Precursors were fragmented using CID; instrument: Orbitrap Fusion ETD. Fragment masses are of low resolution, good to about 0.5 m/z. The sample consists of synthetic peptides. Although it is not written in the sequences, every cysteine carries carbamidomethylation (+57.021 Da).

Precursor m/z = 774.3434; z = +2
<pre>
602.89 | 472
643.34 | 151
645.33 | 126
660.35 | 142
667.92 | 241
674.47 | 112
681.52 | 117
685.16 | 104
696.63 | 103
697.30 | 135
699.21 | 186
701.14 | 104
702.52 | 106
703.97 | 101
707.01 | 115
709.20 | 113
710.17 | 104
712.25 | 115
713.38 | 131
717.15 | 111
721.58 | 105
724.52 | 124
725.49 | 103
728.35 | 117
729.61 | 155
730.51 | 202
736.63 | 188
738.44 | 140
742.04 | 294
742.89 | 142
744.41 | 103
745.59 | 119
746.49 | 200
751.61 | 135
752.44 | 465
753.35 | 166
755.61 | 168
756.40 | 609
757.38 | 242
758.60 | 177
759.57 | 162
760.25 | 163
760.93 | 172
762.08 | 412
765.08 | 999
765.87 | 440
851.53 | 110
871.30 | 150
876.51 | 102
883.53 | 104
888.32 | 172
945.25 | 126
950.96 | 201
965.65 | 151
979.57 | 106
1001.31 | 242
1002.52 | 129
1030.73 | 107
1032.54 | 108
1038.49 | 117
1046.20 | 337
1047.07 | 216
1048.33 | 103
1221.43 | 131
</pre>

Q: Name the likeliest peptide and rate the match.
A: VNLGYLQDEMNDH 0.99

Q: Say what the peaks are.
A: parent-H2O++ 765.08, y_8 1001.31, y_7 888.32, y_6 760.25, b_6-NH3 643.34, b_6 660.35, y_10 1221.43, y_5 645.33, b_9 1032.54

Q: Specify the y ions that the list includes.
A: y5, y6, y7, y8 and y10.

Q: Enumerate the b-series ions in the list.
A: b6 and b9.